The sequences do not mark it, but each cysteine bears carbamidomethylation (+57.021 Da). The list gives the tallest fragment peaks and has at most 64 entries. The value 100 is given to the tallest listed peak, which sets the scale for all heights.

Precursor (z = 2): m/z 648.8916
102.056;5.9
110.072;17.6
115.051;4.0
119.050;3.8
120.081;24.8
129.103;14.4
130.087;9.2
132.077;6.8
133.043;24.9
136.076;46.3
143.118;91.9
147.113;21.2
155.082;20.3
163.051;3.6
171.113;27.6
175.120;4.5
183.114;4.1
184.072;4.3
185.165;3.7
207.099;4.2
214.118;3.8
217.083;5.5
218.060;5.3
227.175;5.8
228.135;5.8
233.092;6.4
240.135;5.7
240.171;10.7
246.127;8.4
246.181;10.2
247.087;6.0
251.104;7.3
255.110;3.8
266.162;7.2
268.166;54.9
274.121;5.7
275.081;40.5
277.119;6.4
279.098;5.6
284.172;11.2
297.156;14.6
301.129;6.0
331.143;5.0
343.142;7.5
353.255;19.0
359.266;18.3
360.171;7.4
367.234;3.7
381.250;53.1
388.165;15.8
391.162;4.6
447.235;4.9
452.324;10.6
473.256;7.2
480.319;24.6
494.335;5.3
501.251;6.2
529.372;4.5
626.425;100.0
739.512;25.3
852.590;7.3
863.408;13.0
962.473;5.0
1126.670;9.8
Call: AVGGCLLPGILVK - firm
PTMs: only the fixed ones | Precursor mass error: +3.9 ppm | Intensity explained: 61% | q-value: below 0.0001 | Measured neutral mass: 1295.769 Da | Stretches of unproven order: A1-V2, G4-C5, G9-I10
Fragment annotation: 129.10 is y(1)-H2O, 130.09 is y(1)-NH3, 133.04 is Imm-C(cam), 143.12 is a(2), 147.11 is y(1), 171.11 is b(2), 214.12 is internal VGG, 228.14 is b(3), 246.18 is y(2), 268.17 is internal LPG, 275.08 is internal GGC, 331.14 is internal GCL, 359.27 is y(3), 381.25 is internal LLPG, 388.17 is internal GGCL, 480.32 is internal PGILV, 529.37 is y(5), 626.43 is y(6), 739.51 is y(7), 852.59 is y(8), 1126.67 is y(11)

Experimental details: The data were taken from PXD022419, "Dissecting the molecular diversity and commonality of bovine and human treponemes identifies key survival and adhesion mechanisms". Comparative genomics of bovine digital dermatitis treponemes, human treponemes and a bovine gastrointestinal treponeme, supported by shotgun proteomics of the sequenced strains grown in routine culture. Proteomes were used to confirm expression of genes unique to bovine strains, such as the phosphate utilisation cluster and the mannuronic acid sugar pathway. Recorded for this sample: material: cell pellet. The protease here was trypsin. Acquired on Q Exactive.